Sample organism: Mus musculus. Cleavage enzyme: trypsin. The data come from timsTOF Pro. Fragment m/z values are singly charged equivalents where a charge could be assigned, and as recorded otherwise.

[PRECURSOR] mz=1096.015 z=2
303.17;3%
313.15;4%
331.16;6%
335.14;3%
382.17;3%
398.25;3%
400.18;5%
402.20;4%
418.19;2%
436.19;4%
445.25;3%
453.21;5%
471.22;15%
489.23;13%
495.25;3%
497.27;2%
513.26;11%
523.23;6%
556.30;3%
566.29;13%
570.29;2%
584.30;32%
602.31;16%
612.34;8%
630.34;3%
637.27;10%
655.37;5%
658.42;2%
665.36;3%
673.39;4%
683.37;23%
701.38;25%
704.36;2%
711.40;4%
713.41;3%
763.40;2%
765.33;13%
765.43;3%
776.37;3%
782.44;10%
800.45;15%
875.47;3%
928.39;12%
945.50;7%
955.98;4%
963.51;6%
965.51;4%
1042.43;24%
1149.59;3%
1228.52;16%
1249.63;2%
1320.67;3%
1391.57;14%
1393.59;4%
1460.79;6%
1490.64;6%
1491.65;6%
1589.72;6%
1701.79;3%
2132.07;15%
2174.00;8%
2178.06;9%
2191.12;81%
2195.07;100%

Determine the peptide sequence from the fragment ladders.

Precursor record: m/z 1096.015 | charge 2+ | neutral mass 2190.015 Da.

Stepping through the y ions from the C-terminus, beginning from water plus a proton (19.018):
y2 335.14: +316.12 = a gap that may be C(+57.02) + R (this step gives no order)
y3 436.19: +101.05 = T
y4 523.23: +87.04 = S
y5 637.27: +114.04 = N
y6 765.33: +128.06 = Q
y7 928.39: +163.06 = Y
y8 1042.43: +114.04 = N
y9 1228.52: +186.09 = W
y10 1391.57: +163.05 = Y
y11 1490.64: +99.07 = V
y12 1589.72: +99.08 = V
The gap from the last y ion to the whole peptide (MH+) is 601.30, which corresponds to a gap, not read here

Stepping through the b ions from the N-terminus, beginning from a proton (1.007):
b(n) 331.16: +330.15 = a gap, not read here
b(n) 402.20: +71.04 = A
b(n) 489.23: +87.03 = S
b(n) 602.31: +113.08 = L/I
b(n) 701.38: +99.07 = V
b(n) 800.45: +99.07 = V
b(n) 963.51: +163.06 = Y
b(n) 1149.59: +186.08 = W

What the steps support is [330.15]ASLVVYWNYQNST[316.12]; they leave the rest open. L = Leu or Ile.

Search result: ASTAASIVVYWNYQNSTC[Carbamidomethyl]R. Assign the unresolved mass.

330.15 = ASTA (calculated 330.154)
316.12 = C[Carbamidomethyl]R (calculated 316.132)
The whole peptide comes to 2190.016 Da, against 2190.015 measured.

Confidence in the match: 99%
Peak annotations:
335.14  y2+
436.19  y3+
523.23  y4+
637.27  y5+
765.33  y6+
928.39  y7+
1042.43  y8+
1228.52  y9+
1391.57  y10+
1490.64  y11+
1589.72  y12+
331.16  b4+
402.20  b5+
489.23  b6+
602.31  b7+
701.38  b8+
800.45  b9+
963.51  b10+
1149.59  b11+
418.19  y3-H2O+
313.15  b4-H2O+
471.22  b6-H2O+
584.30  b7-H2O+
683.37  b8-H2O+
782.44  b9-H2O+
945.50  b10-H2O+
303.17  a4+
673.39  a8+
1491.65  y11+ 13C